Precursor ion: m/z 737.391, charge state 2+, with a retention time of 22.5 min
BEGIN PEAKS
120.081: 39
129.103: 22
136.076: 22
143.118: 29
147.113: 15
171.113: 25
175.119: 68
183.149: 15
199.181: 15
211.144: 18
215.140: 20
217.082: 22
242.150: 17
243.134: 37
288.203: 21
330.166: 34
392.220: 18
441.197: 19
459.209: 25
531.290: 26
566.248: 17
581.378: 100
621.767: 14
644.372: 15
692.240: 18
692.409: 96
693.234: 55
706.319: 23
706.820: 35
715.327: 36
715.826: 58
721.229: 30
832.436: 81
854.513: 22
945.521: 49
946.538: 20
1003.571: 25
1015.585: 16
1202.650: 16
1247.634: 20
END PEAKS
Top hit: GDVSGLIGMIGPTTR
Est. probability: 0.90
Mods: none; Matched intensity: 20%; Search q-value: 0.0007; From protein: Chemotaxis phosphatase CheX-like domain-containing protein (VC_0377, Q9KUY1); Order not shown by the fragments: G1-V3, S4-L6, G8-M9, G11-T14
Peak assignments: y1 175.12, y5 531.29, y6 644.37, y8 832.44, y9 945.52, y12 1202.65

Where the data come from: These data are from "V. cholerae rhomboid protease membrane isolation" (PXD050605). Organism: Vibrio cholerae O1 biovar El Tor str. N16961. The protease here was trypsin. Source instrument: Orbitrap Fusion Lumos.